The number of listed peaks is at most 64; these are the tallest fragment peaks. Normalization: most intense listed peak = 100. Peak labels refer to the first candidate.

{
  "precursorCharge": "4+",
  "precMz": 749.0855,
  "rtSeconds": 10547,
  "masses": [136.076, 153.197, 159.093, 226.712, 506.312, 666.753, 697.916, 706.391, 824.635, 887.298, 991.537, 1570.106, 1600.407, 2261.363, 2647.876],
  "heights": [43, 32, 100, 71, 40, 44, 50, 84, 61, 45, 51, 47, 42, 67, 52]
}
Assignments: 506.312 is y4, 706.391 is y6 +AE, 991.537 is y9 +GEV, 136.076 is imm Y, 159.093 is imm W
Top hit: YQVTWYTSWSPC[Carbamidomethyl]PDC[Carbamidomethyl]AGEVAEFLAR
Confidence: tentative, 60%
Competing matches: -

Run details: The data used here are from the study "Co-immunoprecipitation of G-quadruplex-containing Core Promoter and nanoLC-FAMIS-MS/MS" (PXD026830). Species of origin: Homo sapiens. Experimental condition: strain: HEK293T; material: nuclear extract; extract: pull-down with biotinylated G4-containing core promoter DNA; treatment: vehicle (DMSO). The proteins underwent trypsin digestion. Note that the data were acquired on Orbitrap Exploris 480 with HCD fragmentation.